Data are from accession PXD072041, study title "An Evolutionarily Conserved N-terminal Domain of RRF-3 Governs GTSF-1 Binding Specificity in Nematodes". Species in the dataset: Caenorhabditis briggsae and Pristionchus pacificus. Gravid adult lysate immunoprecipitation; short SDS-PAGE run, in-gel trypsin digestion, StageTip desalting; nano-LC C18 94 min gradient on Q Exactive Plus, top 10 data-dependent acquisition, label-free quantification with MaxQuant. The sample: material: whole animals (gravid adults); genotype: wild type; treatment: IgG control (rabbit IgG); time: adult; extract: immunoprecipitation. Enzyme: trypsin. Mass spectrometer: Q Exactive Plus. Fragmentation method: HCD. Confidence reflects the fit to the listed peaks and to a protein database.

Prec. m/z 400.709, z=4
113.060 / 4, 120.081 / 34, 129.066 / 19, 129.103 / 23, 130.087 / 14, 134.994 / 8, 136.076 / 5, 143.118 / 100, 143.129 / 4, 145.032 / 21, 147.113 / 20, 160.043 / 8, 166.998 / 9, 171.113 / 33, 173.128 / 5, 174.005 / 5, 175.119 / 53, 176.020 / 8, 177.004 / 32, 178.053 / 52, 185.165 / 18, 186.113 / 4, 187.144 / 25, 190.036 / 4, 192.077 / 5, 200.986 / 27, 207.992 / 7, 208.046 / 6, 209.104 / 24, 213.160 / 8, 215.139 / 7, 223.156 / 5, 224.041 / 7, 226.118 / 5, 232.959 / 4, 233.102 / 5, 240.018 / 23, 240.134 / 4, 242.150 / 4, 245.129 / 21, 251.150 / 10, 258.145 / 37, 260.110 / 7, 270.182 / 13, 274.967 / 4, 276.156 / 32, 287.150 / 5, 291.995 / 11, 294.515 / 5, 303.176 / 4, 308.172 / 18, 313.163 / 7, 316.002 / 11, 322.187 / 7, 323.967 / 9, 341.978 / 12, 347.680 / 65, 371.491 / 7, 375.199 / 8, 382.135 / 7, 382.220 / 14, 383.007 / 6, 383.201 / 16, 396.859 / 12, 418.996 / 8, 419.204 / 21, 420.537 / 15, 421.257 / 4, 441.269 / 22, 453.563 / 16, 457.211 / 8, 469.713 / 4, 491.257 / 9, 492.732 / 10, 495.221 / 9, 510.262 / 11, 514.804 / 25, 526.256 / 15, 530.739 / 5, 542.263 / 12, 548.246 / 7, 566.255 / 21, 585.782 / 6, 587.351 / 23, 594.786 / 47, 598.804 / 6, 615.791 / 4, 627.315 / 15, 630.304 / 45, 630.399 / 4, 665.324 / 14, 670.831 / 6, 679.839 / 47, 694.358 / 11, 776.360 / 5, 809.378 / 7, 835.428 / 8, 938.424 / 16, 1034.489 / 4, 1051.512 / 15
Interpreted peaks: y1 +K = 147.113 | y2 +E = 276.156 | y5 +FRD = 694.358 | y5(2+) = 347.680 | y6 +D = 809.378 | y7 +E = 938.424 | y7(2+) = 469.713 | y8 +L = 1051.512 | y8(2+) = 526.256 | y9(2+) +H = 594.786 | y9(3+) = 396.859 | y10(2+) +A = 630.304 | y10(3+) = 420.537 | y11(2+) +V = 679.839 | y11(3+) = 453.563 | y12(3+) +I = 491.257 | y13(3+) +G = 510.262 | b2 +AG = 129.066 | b3 +I = 242.150 | y1-H2O = 129.103 | y1-NH3 = 130.087 | y2-H2O = 258.145 | y8-NH3 = 1034.489 | y9-H2O(2+) = 585.782 | y11-H2O(2+) = 670.831 | internal-GIV = 270.182 | internal-VAH = 308.172 | internal-AHL = 322.187 | internal-DFR = 419.204 | internal-IVAH = 421.257 | internal-HLED = 495.221 | internal-EDFR = 548.246 | immonium F = 120.081
Leading candidate: AGIVAHLEDFRDEK
Conf.: secure, 99%
Runners-up: n/a
Modified residues: none | Matched intensity: 41% | Backbone bonds with an ion: 11 of 13 | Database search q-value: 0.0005 | Measured neutral mass: 1598.807 Da